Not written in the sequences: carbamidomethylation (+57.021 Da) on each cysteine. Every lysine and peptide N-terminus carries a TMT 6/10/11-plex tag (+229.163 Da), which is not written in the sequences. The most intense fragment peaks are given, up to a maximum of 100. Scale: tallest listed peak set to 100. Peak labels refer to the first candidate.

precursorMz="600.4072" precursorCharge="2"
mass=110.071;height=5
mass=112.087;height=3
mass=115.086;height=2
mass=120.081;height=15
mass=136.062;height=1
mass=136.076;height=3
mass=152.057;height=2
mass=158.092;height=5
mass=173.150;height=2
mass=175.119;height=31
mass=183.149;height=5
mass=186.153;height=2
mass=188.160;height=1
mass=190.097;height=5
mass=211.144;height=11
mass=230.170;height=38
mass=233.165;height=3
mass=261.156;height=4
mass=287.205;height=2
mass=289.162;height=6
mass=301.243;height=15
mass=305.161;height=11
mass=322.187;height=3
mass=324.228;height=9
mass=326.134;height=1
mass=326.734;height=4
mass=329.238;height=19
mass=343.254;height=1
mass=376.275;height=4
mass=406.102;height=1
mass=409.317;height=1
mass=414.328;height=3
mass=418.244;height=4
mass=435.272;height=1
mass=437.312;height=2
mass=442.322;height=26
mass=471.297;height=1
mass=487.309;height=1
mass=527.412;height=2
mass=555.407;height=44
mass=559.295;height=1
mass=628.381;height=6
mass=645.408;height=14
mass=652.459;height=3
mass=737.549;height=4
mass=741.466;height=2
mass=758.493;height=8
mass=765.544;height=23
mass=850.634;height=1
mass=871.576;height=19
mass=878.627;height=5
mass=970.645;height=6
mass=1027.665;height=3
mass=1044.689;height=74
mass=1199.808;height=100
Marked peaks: 175.119 (y1) | 322.187 (y2) | 435.272 (y3) | 645.408 (y5) | 758.493 (y6) | 871.576 (y7) | 329.238 (b1) | 442.322 (b2) | 555.407 (b3) | 652.459 (b4) | 765.544 (b5) | 878.627 (b6) | 158.092 (y1-NH3) | 305.161 (y2-NH3) | 418.244 (y3-NH3) | 628.381 (y5-NH3) | 741.466 (y6-NH3) | 301.243 (a1) | 414.328 (a2) | 527.412 (a3) | 737.549 (a5) | 850.634 (a6) | 1199.808 (parent) | 183.149 (internal-LP-CO) | 211.144 (internal-LP) | 324.228 (internal-LLP) | 437.312 (internal-LLPL) | 471.297 (internal-PLIF) | 112.087 (immonium R-NH3) | 120.081 (immonium F) | 230.170 (intact tag)
Plausible peptides:
#1 VLLPLIFR 0.99
Mods: only the fixed ones | Calculated mass: 1198.8005 Da | Matched intensity: 76% | Bonds covered: 7 of 7 | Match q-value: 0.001 | Protein's organism: Homo sapiens | Neutral mass: 1198.800 Da | Residues whose order the peaks leave open: none

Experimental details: Sample origin: Homo sapiens. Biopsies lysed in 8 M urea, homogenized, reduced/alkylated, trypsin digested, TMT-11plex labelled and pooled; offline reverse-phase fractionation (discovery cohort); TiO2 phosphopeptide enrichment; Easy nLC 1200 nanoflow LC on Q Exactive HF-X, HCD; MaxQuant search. Recorded for this sample: material: esophageal biopsy; multiplexed: Barrett's esophagus, paired adjacent normal and non-Barrett's control biopsies. Enzyme used for proteolysis: trypsin. Measurements were performed with Q Exactive HF-X as the instrument. Fragment peaks have been charge-reduced to 1+ wherever their charge could be determined.